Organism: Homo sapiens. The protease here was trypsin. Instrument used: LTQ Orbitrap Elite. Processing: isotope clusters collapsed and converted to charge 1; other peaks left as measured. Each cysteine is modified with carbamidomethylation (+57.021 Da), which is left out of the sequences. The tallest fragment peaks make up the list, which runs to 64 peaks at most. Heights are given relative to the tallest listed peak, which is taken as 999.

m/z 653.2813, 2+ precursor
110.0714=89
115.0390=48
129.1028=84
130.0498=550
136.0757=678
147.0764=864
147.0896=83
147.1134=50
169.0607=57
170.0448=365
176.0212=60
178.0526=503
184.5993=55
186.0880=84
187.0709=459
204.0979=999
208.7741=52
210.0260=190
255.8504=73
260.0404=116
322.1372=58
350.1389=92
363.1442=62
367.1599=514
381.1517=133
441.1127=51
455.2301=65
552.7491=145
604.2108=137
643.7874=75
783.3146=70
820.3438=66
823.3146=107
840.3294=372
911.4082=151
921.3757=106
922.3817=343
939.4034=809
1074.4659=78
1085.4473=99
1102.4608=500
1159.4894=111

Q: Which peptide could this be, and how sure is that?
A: QDHPSSMGVYGQ
ID confidence: very strong
Lower-ranked matches: n/a

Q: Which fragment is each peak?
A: 147.0764 y1 +Q, 204.0979 y2 +G, 367.1599 y3 +Y, 381.1517 b3 +QDH, 783.3146 b7, 840.3294 b8 +G, 939.4034 b9 +V, 1102.4608 b10 +Y, 1159.4894 b11 +G, 130.0498 y1-NH3, 186.0880 y2-H2O, 187.0709 y2-NH3, 350.1389 y3-NH3, 363.1442 b3-H2O, 911.4082 a9, 1074.4659 a10, 110.0714 Imm-H, 136.0757 Imm-Y